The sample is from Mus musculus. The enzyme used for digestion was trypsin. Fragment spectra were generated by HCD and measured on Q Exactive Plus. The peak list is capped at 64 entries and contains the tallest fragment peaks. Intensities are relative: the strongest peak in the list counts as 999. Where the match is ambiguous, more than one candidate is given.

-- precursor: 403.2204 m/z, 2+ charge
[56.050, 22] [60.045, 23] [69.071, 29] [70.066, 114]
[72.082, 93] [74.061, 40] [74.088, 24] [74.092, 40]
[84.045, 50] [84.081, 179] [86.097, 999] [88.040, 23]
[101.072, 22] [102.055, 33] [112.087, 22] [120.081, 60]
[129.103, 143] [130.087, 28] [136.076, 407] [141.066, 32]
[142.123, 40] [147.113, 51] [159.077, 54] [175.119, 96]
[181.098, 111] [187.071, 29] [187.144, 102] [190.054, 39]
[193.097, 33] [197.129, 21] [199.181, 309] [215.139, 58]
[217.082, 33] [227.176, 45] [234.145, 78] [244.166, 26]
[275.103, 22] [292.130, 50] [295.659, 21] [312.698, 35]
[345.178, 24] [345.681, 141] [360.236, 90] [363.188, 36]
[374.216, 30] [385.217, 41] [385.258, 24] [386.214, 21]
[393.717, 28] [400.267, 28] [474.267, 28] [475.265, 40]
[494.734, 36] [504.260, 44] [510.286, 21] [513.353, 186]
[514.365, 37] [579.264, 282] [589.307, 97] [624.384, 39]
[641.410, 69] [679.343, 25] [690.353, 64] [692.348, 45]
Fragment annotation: 147.113 [y1 +K] | 234.145 [y2 +S] | 363.188 [y3 +E] | 579.264 [y5 +SE] | 692.348 [y6 +I] | 227.176 [b2 +LI] | 129.103 [y1-H2O] | 130.087 [y1-NH3] | 345.178 [y3-H2O] | 199.181 [a2] | 60.045 [imm S] | 84.045 [imm E-H2O] | 84.081 [imm K-NH3] | 86.097 [imm L/I] | 102.055 [imm E]
Proposed peptide: LISEESK [0.65] or LLSEESK [0.35]
These differ only by I and L, which have the same mass.